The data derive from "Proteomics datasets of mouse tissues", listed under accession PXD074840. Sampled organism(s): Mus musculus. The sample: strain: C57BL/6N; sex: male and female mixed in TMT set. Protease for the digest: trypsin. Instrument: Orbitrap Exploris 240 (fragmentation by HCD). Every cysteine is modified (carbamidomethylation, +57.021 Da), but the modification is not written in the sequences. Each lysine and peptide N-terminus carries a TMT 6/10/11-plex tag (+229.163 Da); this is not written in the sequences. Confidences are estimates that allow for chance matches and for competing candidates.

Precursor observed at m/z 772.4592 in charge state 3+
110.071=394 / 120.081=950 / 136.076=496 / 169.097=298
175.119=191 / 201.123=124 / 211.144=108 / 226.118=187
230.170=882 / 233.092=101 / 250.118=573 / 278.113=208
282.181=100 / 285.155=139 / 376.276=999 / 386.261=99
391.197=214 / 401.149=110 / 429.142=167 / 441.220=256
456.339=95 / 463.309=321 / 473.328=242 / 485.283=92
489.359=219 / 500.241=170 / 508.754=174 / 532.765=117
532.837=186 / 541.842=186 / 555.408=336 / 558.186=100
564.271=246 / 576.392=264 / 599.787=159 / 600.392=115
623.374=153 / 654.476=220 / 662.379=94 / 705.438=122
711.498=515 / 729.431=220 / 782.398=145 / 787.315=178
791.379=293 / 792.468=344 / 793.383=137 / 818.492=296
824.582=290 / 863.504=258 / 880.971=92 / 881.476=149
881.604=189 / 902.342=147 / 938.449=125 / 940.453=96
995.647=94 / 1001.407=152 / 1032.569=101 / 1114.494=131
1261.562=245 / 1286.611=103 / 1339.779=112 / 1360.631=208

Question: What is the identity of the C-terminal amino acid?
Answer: That is lysine (K).

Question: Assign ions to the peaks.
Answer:
- y1+, 376.276
- y2+, 463.309
- y3+, 576.392
- y4+, 705.438
- y5+, 792.468
- y6+, 863.504
- b2+, 456.339
- b3+, 555.408
- b4+, 654.476
- b5+, 711.498
- b6+, 824.582
- b7+, 881.604
- b8+, 995.647
- b12+, 1339.779
- int. IGN, 285.155
- tag ion, 230.170

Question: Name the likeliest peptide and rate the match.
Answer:
- ILVVGIGNSAADIASELSK 0.99

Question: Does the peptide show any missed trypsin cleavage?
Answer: No site was missed.